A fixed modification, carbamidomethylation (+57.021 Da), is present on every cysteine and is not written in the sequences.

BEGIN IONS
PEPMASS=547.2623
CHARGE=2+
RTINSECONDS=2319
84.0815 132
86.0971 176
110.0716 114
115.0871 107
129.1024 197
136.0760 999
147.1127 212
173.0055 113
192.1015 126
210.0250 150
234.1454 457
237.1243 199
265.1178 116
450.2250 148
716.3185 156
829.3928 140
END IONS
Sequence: YTLEHSESK 99%
Modifications: none
Elemental formula: C47H72N12O18
Mass error: +1.2 ppm
Explained intensity: 86%
Bonds covered: 5 of 8
Neutral mass: 1092.510 Da
Residues whose order the peaks leave open: Y1-T2, E4-H5, S6-E7
Annotated peaks: 84.0815 -> immonium K-NH3, 86.0971 -> immonium L/I, 110.0716 -> immonium H, 129.1024 -> y1-H2O, 136.0760 -> immonium Y, 147.1127 -> y1, 234.1454 -> y2, 237.1243 -> a2, 265.1178 -> b2, 450.2250 -> y4, 716.3185 -> y6, 829.3928 -> y7

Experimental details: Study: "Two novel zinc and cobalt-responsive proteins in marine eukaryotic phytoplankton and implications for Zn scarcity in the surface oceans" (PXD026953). Sample details: organism: Thalassiosira pseudonana; strain: CCMP1335; material: whole cells; treatment: zinc added (no cobalt); time: log phase; medium: EDTA-buffered trace metal seawater medium. Proteolysis was carried out with trypsin. Note that the instrument was Q Exactive.